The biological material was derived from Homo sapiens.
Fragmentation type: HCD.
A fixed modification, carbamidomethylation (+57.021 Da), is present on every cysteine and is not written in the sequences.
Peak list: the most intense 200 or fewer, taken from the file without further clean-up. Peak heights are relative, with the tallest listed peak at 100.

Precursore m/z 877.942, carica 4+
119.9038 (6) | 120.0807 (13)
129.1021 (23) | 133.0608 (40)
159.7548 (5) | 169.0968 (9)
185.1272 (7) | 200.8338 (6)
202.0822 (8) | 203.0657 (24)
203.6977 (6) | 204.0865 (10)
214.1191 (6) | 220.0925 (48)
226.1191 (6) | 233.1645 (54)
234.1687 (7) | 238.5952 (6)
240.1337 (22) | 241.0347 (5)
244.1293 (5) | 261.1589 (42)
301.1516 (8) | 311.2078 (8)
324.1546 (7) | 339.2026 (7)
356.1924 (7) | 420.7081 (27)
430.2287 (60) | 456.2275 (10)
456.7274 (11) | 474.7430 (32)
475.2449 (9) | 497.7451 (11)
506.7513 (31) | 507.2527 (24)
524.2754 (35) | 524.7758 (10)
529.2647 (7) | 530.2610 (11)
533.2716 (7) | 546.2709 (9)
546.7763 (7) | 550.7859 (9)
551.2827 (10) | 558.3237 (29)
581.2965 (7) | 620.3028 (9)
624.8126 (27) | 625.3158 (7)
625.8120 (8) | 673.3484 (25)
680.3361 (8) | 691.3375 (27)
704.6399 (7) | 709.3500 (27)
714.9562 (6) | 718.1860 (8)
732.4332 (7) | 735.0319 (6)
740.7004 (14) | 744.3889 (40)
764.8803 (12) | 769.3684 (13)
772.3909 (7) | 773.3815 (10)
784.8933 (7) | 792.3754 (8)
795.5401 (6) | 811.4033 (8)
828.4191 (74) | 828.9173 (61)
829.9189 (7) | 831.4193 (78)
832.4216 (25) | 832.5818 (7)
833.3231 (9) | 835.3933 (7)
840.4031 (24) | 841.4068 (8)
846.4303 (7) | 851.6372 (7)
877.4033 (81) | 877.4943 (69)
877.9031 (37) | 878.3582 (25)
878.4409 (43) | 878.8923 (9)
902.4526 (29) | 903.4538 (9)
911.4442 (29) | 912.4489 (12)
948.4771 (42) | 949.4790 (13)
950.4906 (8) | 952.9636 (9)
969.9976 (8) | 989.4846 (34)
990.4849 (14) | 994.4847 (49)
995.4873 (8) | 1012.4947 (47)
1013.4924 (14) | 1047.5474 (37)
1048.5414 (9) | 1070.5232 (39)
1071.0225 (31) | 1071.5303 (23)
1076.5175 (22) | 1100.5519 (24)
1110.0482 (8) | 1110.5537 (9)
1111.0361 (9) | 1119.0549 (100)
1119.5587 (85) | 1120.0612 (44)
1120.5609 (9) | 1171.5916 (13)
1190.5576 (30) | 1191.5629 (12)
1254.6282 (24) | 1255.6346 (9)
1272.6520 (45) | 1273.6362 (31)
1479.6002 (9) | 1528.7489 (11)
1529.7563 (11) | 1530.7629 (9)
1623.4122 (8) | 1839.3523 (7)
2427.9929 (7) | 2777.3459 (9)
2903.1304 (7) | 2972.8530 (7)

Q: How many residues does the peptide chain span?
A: Length: 37 residues.

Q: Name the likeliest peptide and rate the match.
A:
- IFPPETSASVAATPPPSTASAPAAVNSSASADKPLSN - secure

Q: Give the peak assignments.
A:
120.0807 F immonium
133.0608 y1
169.0968 internal-AP
202.0822 y2-H2O
203.0657 y2-NH3
214.1191 internal-VN
220.0925 y2
233.1645 a2
234.1687 a2 M+1
240.1337 internal-APA
244.1293 internal-DK
261.1589 b2
301.1516 internal-VNS
324.1546 internal-PPE
339.2026 internal-PAAV
356.1924 internal-AAVN
430.2287 y4
551.2827 internal-PPPSTA
558.3237 y5
673.3484 y6
744.3889 y7
764.8803 y16^2+
772.3909 b7
831.4193 y8
832.4216 y8 M+1
835.3933 y18-NH3^2+
902.4526 y9
903.4538 y9 M+1
989.4846 y10
990.4849 y10 M+1
1070.5232 y23^2+
1071.0225 y23^2+ M+1
1071.5303 y23^2+ M+2
1076.5175 y11
1100.5519 b11
1110.0482 y24-H2O^2+
1110.5537 y24-H2O^2+ M+1
1119.0549 y24^2+
1119.5587 y24^2+ M+1
1120.0612 y24^2+ M+2
1120.5609 y24^2+ M+3
1171.5916 b12
1190.5576 y12
1191.5629 y12 M+1
1254.6282 b13-H2O
1255.6346 b13-H2O M+1
1272.6520 b13
1528.7489 y16
1529.7563 y16 M+1
1530.7629 y16 M+2

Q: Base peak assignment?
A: The signal at m/z 1119.0549 is annotated y24^2+: the last 24 residues (PPPSTASAPAAVNSSASADKPLSN), charge 2+.